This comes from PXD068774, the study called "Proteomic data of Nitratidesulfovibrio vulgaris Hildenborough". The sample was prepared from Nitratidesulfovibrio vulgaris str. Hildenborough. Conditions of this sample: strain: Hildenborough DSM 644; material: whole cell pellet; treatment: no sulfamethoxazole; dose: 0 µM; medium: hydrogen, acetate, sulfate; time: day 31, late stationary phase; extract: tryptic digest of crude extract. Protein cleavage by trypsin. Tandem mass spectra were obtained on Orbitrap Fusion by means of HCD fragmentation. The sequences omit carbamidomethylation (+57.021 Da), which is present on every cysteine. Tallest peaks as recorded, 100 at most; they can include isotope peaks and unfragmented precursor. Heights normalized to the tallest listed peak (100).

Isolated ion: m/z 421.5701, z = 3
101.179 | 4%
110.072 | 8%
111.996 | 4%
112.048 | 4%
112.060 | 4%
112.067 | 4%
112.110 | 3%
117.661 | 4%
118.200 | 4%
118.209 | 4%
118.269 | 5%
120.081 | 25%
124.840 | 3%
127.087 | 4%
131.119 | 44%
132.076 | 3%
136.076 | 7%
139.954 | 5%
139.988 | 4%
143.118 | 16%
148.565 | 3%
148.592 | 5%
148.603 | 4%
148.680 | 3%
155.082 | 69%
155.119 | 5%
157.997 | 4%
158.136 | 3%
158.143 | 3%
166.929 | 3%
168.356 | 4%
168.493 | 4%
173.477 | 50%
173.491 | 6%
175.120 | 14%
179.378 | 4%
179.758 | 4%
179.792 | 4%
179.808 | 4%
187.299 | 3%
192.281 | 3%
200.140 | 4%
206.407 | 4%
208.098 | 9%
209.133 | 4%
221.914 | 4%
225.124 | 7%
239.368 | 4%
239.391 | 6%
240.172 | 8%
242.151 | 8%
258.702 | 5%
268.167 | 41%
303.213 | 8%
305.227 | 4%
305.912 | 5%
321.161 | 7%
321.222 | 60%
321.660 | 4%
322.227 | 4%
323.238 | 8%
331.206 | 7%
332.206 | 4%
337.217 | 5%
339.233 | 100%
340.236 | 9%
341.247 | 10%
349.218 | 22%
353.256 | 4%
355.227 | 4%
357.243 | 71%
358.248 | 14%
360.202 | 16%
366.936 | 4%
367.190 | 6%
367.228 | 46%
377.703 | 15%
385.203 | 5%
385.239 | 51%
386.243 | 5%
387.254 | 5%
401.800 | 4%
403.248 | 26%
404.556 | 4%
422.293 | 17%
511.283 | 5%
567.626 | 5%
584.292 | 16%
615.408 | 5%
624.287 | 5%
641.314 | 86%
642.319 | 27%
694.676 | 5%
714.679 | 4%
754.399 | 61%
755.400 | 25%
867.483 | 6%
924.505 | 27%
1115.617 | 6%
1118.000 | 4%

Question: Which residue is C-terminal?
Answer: Residue: arginine (R).

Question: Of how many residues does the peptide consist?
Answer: The peptide has 12 residues.

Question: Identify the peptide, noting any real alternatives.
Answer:
1. LQPGIIGSHANR (99%)

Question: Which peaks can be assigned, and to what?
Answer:
  175.12 y1+
  360.20 y3+
  584.29 y5+
  641.31 y6+
  321.16 y6++
  754.40 y7+
  377.70 y7++
  867.48 y8+
  924.51 y9+
  511.28 y10++
  242.15 b2+
  624.29 y6-NH3+
  225.12 b2-NH3+
  268.17 internal PGI
  110.07 imm H
  321.66 y6++ isotope
  642.32 y6+ isotope
  755.40 y7+ isotope

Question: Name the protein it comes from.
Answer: D-lactate dehydrogenase (cytochrome) (DVU_0253, Q72FG1), residues 109 to 120.